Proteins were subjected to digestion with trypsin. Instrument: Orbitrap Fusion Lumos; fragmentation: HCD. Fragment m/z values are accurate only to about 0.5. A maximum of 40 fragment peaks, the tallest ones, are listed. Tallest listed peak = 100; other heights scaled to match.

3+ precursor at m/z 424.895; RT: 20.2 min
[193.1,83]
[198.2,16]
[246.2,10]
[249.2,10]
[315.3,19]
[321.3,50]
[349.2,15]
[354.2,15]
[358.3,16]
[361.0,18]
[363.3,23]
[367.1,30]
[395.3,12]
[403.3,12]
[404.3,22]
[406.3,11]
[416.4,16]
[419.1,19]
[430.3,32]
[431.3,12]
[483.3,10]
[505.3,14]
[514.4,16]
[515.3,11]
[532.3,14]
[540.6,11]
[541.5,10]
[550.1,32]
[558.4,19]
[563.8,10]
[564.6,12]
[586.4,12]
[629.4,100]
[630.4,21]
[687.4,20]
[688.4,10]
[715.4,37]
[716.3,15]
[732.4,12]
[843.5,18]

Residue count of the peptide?
A total of 10 residues.

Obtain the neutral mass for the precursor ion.
Applying (m/z − 1.00728) × 3 yields 1271.663 Da.

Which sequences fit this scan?
REHYEKPSVK
Posterior probability: 0.99

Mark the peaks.
715.4 b5, 430.3 y4, 687.4 y6, 315.3 y3-18, 558.4 y5, 419.1 precursor-18^3, 843.5 b6, 358.3 b5^2, 514.4 b8^2, 349.2 b5-18^2, 716.3 b5 13C, 505.3 b8-18^2, 395.3 a3, 586.4 b4, 431.3 y4 13C, 563.8 b9^2, 246.2 y2, 688.4 y6 13C

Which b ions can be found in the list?
b4, b5, b6, b8 and b9.

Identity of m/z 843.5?
m/z 843.5 corresponds to b6, i.e. the first 6 residues (REHYEK), charge 1+.